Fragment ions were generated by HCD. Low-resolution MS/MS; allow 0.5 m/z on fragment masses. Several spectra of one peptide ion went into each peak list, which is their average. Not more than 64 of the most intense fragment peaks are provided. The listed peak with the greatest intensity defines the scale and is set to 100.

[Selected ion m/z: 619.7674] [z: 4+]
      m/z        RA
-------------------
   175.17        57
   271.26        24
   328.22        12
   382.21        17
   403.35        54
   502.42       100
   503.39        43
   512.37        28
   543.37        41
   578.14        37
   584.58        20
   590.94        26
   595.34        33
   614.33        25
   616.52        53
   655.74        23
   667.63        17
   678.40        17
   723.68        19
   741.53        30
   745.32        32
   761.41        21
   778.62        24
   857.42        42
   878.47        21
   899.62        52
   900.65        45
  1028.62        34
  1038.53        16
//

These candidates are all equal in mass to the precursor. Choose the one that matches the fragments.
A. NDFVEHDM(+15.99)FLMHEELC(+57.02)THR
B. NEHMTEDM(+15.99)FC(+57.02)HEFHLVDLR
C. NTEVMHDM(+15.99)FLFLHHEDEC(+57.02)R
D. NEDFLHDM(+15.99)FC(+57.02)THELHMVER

Select B (NEHMTEDM(+15.99)FC(+57.02)HEFHLVDLR). Matched b and y ions per candidate: 4 for A, 9 for B, 3 for C and 3 for D.

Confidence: 85%
Next best: NEHM(+15.99)TEDMFC(+57.02)HEFHLVDLR | 15%
Identified fragments (top candidate): 175.17 is y1 | 403.35 is y3 | 502.42 is y4 | 899.62 is y7 | 1028.62 is y8 | 655.74 is y15³⁺ | 745.32 is y17³⁺ | 512.37 is b4 | 857.42 is b7 | 271.26 is y2-NH3 | 595.34 is b5-H2O | 503.39 is y4 isotope